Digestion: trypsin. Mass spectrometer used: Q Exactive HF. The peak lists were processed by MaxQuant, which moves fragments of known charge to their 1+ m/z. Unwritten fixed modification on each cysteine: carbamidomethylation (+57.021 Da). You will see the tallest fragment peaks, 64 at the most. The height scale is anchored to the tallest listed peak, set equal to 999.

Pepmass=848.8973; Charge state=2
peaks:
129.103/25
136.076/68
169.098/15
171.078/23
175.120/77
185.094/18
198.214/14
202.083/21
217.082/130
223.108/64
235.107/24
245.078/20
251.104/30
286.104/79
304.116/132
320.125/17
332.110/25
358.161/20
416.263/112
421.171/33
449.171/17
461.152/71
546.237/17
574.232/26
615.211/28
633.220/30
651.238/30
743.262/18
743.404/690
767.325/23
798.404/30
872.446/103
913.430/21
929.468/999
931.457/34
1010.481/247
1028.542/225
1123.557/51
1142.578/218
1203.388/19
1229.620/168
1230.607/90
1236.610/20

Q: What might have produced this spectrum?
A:
  TDDEIIPDAYDSSKK | 0.95

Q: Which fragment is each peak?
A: 129.103 y1-18, 136.076 immonium Y, 217.082 b2, 304.116 a3, 332.110 b3, 461.152 b4, 546.237 a5, 574.232 b5, 767.325 b14-17^2, 798.404 y7, 913.430 y8, 1010.481 y9, 1123.557 y10
Likely interfering peptide: TDSYSNVGEPTEGALR (2+), giving 175.120 y1, 416.263 y4, 743.404 y7, 872.446 y8, 929.468 y9, 1028.542 y10, 1142.578 y11, 1229.620 y12